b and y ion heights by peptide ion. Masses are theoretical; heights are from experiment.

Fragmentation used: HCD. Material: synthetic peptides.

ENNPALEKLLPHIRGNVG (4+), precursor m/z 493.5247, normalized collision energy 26
175.108 (2.3) (y2)
244.093 (1.5) (b2)
401.916 (1.5) (y11+++)
425.238 (10.6) (y8++)
444.930 (1.1) (y12+++)
481.780 (5.5) (y9++)
482.624 (5.9) (y13+++)
502.273 (1.9) (y5)
506.303 (12.2) (y14+++)
538.322 (5.5) (y10++)
538.654 (100.0) (y15+++)
576.669 (21.5) (y16+++)
602.370 (4.3) (y11++)
614.683 (2.1) (y17+++)
615.357 (7.6) (y6)
666.891 (4.6) (y12++)
723.433 (8.0) (y13++)
752.416 (1.7) (y7)
758.952 (4.8) (y14++)
807.478 (3.3) (y15++)
849.469 (8.2) (y8)

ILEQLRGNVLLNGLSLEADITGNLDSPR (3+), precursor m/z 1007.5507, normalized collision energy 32
175.119 (31.8) (y1)
227.175 (20.6) (b2)
272.172 (31.3) (y2)
356.218 (3.4) (b3)
359.204 (76.6) (y3)
462.767 (5.4) (b8++)
474.231 (21.2) (y4)
512.301 (30.8) (b9++)
568.843 (20.3) (b10++)
587.315 (15.5) (y5)
625.385 (8.6) (b11++)
682.406 (11.1) (b12++)
701.358 (23.1) (y6)
710.917 (54.8) (b13++)
753.462 (14.5) (b6)
758.379 (72.3) (y7)
859.427 (100.0) (y8)
924.526 (15.0) (b8)
972.511 (45.2) (y9)
1023.595 (54.4) (b9)
1087.538 (60.1) (y10)
1136.679 (51.5) (b10)
1158.575 (66.3) (y11)
1249.763 (47.6) (b11)
1287.618 (57.3) (y12)
1363.806 (12.1) (b12)
1397.738 (6.2) (y26++)
1400.702 (18.2) (y13)
1420.827 (11.3) (b13)
1487.734 (33.5) (y14)
1533.911 (15.8) (b14)
1657.839 (5.9) (y16)

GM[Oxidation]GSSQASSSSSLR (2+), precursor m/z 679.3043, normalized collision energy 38
175.119 (30.5) (y1)
205.064 (46.2) (b2)
262.086 (15.5) (b3)
288.203 (8.7) (y2)
349.118 (7.7) (b4)
462.267 (10.9) (y4)
549.299 (20.3) (y5)
636.331 (40.3) (y6)
723.363 (100.0) (y7)
794.400 (98.6) (y8)
922.459 (35.1) (y9)
1009.491 (60.3) (y10)
1096.523 (11.7) (y11)
1153.544 (59.9) (y12)

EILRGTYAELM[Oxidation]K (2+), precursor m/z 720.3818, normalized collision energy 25
147.113 (30.1) (y1)
243.134 (8.4) (b2)
294.148 (54.0) (y2)
407.232 (38.1) (y3)
512.319 (8.5) (b4)
517.269 (16.1) (b9++)
536.275 (9.7) (y4)
573.811 (18.1) (b10++)
599.318 (9.8) (y10++)
607.312 (5.5) (y5)
647.329 (9.5) (b11++)
655.860 (12.0) (y11++)
670.388 (6.3) (b6)
770.375 (3.2) (y6)
833.452 (13.0) (b7)
904.489 (24.2) (b8)
928.444 (10.1) (y8)
1033.531 (100.0) (b9)
1146.615 (71.8) (b10)
1293.651 (39.6) (b11)

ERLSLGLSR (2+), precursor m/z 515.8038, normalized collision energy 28
175.119 (23.5) (y1)
262.151 (3.8) (y2)
286.151 (10.3) (b2)
432.257 (16.3) (y4)
451.283 (100.0) (y8++)
545.341 (11.2) (y5)
599.351 (5.7) (b5)
632.373 (15.2) (y6)
656.373 (8.5) (b6)
745.457 (31.0) (y7)
769.457 (18.7) (b7)
856.489 (19.1) (b8)

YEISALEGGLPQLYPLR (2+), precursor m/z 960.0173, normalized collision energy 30
175.119 (9.6) (y1)
293.113 (72.8) (b2)
385.256 (53.7) (y3)
406.197 (15.4) (b3)
493.229 (4.0) (b4)
548.319 (21.9) (y4)
564.266 (12.8) (b5)
661.403 (6.9) (y5)
677.350 (5.0) (b6)
806.393 (1.6) (b7)
886.515 (100.0) (y7)
920.436 (5.7) (b9)
999.599 (10.2) (y8)
1056.620 (21.4) (y9)
1113.641 (78.6) (y10)
1242.684 (58.9) (y11)
1355.768 (30.8) (y12)
1426.805 (8.6) (y13)
1513.837 (12.5) (y14)
1626.921 (1.1) (y15)

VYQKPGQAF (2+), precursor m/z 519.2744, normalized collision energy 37
166.086 (36.8) (y1)
237.123 (11.2) (y2)
263.139 (12.9) (b2)
337.187 (0.8) (b6++)
365.182 (4.1) (y3)
391.198 (4.8) (b3)
422.203 (4.2) (y4)
519.256 (100.0) (y5)
647.351 (40.9) (y6)
775.410 (10.6) (y7)
801.425 (2.0) (b7)
872.462 (1.0) (b8)
938.473 (9.6) (y8)

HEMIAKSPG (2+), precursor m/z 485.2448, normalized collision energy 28
173.092 (100.0) (y2)
260.124 (25.8) (y3)
267.109 (30.0) (b2)
355.686 (0.6) (b6++)
388.219 (2.9) (y4)
398.149 (14.8) (b3)
399.202 (8.0) (b7++)
447.729 (5.1) (b8++)
459.256 (2.9) (y5)
511.233 (20.1) (b4)
572.340 (1.7) (y6)
582.270 (31.0) (b5)
703.381 (5.1) (y7)
710.365 (14.0) (b6)
797.397 (11.8) (b7)
832.423 (3.2) (y8)

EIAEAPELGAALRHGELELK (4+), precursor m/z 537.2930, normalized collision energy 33
147.113 (13.0) (y1)
243.134 (12.5) (b2)
260.197 (29.4) (y2)
314.171 (4.2) (b3)
389.228 (4.8) (y10+++)
389.239 (4.8) (y3)
412.907 (1.1) (y11+++)
431.914 (4.1) (y12+++)
443.214 (3.4) (b4)
469.609 (2.7) (y13+++)
491.277 (1.9) (y8++)
502.324 (6.2) (y4)
514.251 (9.2) (b5)
544.974 (91.1) (y15+++)
547.819 (7.2) (y9++)
568.653 (9.5) (y16+++)
583.338 (15.4) (y10++)
611.304 (2.7) (b6)
618.857 (17.6) (y11++)
631.366 (4.0) (y5)
647.367 (100.0) (y12++)
688.388 (8.3) (y6)
703.909 (71.1) (y13++)
740.346 (4.2) (b7)
768.431 (46.7) (y14++)
816.957 (56.3) (y15++)
825.446 (5.1) (y7)
852.476 (20.4) (y16++)
916.997 (0.7) (y17++)
981.548 (2.0) (y8)
1094.632 (0.6) (y9)
1165.669 (2.2) (y10)
1293.727 (0.9) (y12)

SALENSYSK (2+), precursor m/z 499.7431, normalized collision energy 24
147.113 (4.2) (y1)
159.076 (57.3) (b2)
234.145 (8.7) (y2)
272.160 (21.5) (b3)
364.167 (0.4) (y6++)
397.208 (5.2) (y3)
401.203 (6.5) (b4)
420.709 (86.6) (y7++)
456.227 (7.6) (y8++)
484.240 (8.8) (y4)
515.246 (1.3) (b5)
598.283 (46.3) (y5)
602.278 (0.9) (b6)
727.326 (86.0) (y6)
765.341 (0.6) (b7)
840.410 (100.0) (y7)
911.447 (4.8) (y8)

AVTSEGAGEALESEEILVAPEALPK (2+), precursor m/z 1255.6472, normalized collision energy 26
244.166 (32.8) (y2)
654.382 (89.6) (y6)
725.419 (100.0) (y7)
802.358 (9.7) (b9)
824.488 (32.1) (y8)
873.395 (24.1) (b10)
937.572 (31.0) (y9)
1050.656 (8.5) (y10)
1115.521 (11.9) (b12)
1179.698 (11.8) (y11)
1395.773 (38.7) (y13)
1524.816 (37.4) (y14)
1637.900 (21.8) (y15)
1708.937 (13.5) (y16)
1856.912 (8.3) (b19)
1895.001 (10.4) (y18)